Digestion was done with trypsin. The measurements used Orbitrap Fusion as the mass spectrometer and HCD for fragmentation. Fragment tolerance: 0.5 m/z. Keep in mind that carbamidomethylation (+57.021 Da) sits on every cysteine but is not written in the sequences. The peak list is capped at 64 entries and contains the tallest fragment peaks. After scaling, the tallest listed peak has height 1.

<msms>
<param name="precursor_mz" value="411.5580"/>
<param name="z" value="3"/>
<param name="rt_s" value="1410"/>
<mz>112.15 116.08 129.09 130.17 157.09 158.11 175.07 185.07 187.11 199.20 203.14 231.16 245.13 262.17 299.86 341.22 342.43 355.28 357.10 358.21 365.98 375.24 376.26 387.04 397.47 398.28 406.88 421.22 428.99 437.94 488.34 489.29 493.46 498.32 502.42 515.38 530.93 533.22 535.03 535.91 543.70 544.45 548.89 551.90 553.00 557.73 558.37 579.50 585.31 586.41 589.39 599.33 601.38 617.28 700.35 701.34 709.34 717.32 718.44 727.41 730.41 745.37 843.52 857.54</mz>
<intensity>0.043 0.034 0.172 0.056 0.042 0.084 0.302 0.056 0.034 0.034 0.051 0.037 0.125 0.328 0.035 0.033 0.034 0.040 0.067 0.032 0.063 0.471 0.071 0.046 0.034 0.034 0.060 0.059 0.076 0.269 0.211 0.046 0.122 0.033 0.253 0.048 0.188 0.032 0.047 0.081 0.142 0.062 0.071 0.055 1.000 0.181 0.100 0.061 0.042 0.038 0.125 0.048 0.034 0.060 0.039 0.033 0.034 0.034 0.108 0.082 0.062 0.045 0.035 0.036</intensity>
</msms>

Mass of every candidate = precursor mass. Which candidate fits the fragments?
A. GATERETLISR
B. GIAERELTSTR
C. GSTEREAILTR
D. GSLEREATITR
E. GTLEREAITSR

Best fit: A

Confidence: very strong
Explained peaks:
175.07 y1
262.17 y2
375.24 y3
488.34 y4
589.39 y5
718.44 y6
437.94 y7(2+)
502.42 y8(2+)
553.00 y9(2+)
129.09 b2
515.38 b5
745.37 b7
157.09 y1-18
158.11 y1-17
493.46 y8-18(2+)
727.41 b7-18
245.13 y2-17 or y4(2+)
376.26 y3 13C
489.29 y4 13C